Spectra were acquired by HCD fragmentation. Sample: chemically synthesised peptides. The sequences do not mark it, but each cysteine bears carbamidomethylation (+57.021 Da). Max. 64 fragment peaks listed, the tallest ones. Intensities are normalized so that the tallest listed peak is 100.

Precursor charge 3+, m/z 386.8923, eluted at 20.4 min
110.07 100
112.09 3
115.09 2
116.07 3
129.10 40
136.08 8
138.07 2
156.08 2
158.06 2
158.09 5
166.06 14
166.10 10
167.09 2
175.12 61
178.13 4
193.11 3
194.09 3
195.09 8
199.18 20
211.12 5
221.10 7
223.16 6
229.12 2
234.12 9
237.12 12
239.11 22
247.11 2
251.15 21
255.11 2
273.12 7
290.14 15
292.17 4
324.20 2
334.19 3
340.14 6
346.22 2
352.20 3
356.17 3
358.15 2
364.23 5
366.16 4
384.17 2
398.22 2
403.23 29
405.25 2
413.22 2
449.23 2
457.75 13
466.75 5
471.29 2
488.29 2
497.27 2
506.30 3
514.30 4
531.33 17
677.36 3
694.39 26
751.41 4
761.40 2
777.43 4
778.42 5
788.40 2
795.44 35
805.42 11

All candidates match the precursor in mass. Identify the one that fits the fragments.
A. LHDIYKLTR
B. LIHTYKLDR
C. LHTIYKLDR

B: LIHTYKLDR.

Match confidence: almost certain
Fragment matches: 110.07 [immonium H]; 112.09 [immonium R-17]; 136.08 [immonium Y]; 158.09 [y1-17]; 175.12 [y1]; 193.11 [y3-18^2]; 199.18 [a2]; 211.12 [int(HT-28)]; 221.10 [int(HT-18)]; 223.16 [int(IH-28)]; 229.12 [int(LD)]; 239.11 [int(HT)]; 251.15 [int(IH)]; 273.12 [y2-17]; 290.14 [y2]; 292.17 [int(YK)]; 334.19 [int(IHT-18)]; 346.22 [b3-18]; 352.20 [int(IHT)]; 364.23 [b3]; 398.22 [y6^2]; 403.23 [y3]; 405.25 [int(YKL)]; 457.75 [y7-18^2]; 466.75 [y7^2]; 506.30 [int(TYKL)]; 514.30 [y4-17]; 531.33 [y4]; 677.36 [y5-17]; 694.39 [y5]; 777.43 [y6-18]; 795.44 [y6]